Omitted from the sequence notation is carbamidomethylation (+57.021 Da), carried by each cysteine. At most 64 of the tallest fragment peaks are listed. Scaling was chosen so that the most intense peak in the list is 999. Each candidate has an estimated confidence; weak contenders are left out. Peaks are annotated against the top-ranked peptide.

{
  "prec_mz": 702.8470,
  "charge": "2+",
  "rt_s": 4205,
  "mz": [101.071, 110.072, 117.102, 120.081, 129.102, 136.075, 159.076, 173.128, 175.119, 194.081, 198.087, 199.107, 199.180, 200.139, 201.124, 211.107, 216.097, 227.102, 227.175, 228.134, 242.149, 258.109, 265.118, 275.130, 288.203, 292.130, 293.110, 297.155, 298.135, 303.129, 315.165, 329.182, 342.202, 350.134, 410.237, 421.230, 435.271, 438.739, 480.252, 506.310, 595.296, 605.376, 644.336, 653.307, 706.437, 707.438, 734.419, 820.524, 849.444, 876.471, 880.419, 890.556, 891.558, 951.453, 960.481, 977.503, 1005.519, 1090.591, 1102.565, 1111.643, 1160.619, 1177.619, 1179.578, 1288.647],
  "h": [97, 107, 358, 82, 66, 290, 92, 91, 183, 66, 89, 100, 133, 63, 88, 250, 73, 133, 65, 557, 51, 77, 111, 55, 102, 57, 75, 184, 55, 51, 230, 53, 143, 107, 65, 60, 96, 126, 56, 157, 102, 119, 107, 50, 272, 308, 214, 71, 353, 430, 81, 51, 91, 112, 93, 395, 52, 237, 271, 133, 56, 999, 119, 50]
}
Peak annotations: imm F (120.081) | b2 (159.076) | y1 (175.119) | b3-H2O (198.087) | b3 (216.097) | b4 (303.129) | y7++ (438.739) | y4 (595.296) | y7 (876.471) | y8 (1005.519) | y9 (1102.565)
Rank 1: ASGSPEPAISWFR (prob. 0.99)
Calculated mass: 1403.6834 Da | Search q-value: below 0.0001 | Protein match: Neural cell adhesion molecule 2 (NCAM2, O15394) | Precursor neutral mass: 1403.679 Da | Residues whose order the peaks leave open: A1-S2, P7-I9, S10-F12
Another precursor seems to contribute: LLDIACWIHHK, charge 2, m/z 703.37; its peaks: b2 (227.175) | b3 (342.202) | y3 (421.230) | y6 (880.419) | y9 (1179.578)

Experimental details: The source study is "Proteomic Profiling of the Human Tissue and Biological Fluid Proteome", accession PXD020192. Sample species: Homo sapiens. Conditions of this sample: material: frontal cortex; clinical group: normal. Protease: trypsin. The instrument was Q Exactive HF, and the fragmentation method was HCD.